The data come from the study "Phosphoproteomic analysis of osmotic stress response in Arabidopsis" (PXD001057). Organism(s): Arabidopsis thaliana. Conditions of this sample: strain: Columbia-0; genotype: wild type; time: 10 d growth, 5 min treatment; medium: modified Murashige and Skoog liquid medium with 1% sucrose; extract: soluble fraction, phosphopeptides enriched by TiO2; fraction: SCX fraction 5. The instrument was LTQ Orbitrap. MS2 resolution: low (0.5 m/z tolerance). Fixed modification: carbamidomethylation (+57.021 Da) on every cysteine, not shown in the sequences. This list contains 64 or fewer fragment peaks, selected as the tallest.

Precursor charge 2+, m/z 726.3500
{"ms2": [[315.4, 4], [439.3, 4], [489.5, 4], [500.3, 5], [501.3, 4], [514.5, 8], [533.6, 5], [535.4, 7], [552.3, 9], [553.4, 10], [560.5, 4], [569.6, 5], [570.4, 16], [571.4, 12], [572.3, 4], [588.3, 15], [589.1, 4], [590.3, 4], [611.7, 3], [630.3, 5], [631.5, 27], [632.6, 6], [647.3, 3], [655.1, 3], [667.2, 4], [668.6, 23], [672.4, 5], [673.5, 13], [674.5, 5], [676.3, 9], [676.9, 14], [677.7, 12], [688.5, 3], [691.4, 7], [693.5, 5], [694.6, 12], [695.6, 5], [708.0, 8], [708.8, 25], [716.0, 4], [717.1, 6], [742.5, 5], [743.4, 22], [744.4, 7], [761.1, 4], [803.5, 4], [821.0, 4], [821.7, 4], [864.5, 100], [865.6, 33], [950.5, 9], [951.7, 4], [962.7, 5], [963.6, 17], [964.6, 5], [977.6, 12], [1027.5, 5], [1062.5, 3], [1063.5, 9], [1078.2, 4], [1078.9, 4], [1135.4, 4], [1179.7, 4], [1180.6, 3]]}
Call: SNATTLPVTQS(ph)PR
Posterior probability: 95%
Next best: SNATTLPVT(ph)QSPR (prob. 5%)
Same sequence; the site is what is uncertain.
Mods: phosphorylation on S11; Chemical formula: C57H99N18O24P; Monoisotopic mass: 1450.6817 Da; Mass error: +2.6 ppm; Explained intensity: 34%; Backbone bonds with an ion: 3 of 12; Source protein: Probable receptor-like protein kinase At3g17420 (At3g17420, Q9LRP3); Protein positions: 49-61; Residues the ladder does not order: S1-T5, P7-Q10, S11-R13
Assignments under the best match:
439.3  y_3
864.5  y_7
977.6  y_8
588.3  b_6
570.4  y_5-H3PO4 or b_6-H2O
668.6  y_5 or b_7-NH3
589.1  b_6 iso1
865.6  y_7 iso1